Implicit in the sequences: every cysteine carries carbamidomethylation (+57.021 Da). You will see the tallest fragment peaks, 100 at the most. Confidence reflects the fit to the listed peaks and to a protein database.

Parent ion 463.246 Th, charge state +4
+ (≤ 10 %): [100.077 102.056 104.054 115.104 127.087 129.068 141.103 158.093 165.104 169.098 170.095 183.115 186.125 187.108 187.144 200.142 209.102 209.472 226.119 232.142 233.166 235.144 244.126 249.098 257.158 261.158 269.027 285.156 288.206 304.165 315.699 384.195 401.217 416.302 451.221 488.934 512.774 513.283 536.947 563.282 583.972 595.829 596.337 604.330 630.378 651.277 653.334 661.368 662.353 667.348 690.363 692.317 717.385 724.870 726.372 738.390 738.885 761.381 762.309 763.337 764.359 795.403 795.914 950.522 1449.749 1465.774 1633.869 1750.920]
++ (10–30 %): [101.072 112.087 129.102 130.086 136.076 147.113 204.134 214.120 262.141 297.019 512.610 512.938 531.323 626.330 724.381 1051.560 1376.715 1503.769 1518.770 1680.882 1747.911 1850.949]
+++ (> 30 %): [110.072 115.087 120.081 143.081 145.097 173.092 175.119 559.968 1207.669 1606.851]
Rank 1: TAAAAAADRTPARPQPER - very strong, 99%
Modifications: none
Formula: C76H128N28O26
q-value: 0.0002
From protein: H1.10 linker histone (H1f10, D3ZIX4)
Protein's organism: Rattus norvegicus
Ion assignments:
101.072	immonium Q
102.056	immonium E
112.087	immonium R-NH3
115.087	internal-AA-CO
141.103	internal-PA-CO
143.081	internal-AA
145.097	a2
158.093	y1-NH3
169.098	internal-PA
173.092	b2
175.119	y1
214.120	internal-AAA
226.119	b3-H2O
244.126	b3
285.156	y7 3+
304.165	y2
384.195	y3-NH3
401.217	y3
488.934	y13 3+
512.610	y14 3+
559.968	y16 3+
595.829	y10-NH3 2+
596.337	y10-NH3 2+ M+1
604.330	y10 2+
626.330	y5
653.334	y11-NH3 2+
724.381	y13-NH3 2+
795.403	y15-NH3 2+
950.522	y8
1051.560	y9
1207.669	y10
1376.715	y12-NH3
1449.749	b15
1518.770	y14-NH3
1606.851	y15

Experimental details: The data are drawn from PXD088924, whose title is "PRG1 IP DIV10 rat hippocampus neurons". The sample under study is from Rattus norvegicus. Sample conditions: material: primary hippocampal neurons, immunoprecipitate; time: 10 days in vitro. Digestion: trypsin. These spectra were measured on Q Exactive HF-X. Processing: isotope clusters collapsed and converted to charge 1; other peaks left as measured.